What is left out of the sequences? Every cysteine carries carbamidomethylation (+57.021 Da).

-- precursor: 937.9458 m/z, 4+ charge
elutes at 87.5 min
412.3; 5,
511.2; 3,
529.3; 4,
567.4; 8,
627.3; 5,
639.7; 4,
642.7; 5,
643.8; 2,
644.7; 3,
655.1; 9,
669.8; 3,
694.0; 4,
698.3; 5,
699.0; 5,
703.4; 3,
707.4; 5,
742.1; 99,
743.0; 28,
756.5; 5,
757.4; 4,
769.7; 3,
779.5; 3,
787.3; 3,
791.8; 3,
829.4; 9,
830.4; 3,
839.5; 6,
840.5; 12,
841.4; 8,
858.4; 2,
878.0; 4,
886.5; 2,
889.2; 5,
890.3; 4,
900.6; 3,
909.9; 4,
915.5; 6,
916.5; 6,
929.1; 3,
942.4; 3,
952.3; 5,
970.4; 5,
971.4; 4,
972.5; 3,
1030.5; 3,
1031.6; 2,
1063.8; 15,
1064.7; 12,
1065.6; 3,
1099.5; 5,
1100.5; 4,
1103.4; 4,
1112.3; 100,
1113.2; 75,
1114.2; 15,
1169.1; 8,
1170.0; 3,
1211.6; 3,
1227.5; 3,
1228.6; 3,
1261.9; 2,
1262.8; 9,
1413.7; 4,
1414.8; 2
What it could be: {"VGANGEVETLEQGELPPQEDPSWQKDPDYQPPAK": "very likely, 90%"}
Molecular formula: C164H246N42O59; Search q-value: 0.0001; Order not shown by the fragments: V1-V7, T9-L10, G13-E14, P17-K25, P27-D28, Y29-Q30, P31-K34
Annotated peaks:
ion	m/z
y19++	1112.3
y19+++	742.1
y18++	1063.8
a9+ or y14++	829.4
y8+	915.5
b11+	1099.5
y4+	412.3
b7+	627.3
b10+	970.4
b8+	756.5
b14+	1413.7
b11+ 13C	1100.5
b12+	1227.5
y6+	703.4
y9+	1030.5
b12+ 13C	1228.6
b6-NH3+	511.2
b14+ 13C	1414.8

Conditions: Derived from Homo sapiens. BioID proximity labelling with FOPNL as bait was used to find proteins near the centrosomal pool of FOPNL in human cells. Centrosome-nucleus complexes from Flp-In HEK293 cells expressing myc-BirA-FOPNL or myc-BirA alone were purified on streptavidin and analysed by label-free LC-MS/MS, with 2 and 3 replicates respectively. The digesting enzyme was trypsin. Acquisition: CID on Orbitrap Fusion. Fragment tolerance: 0.5 m/z.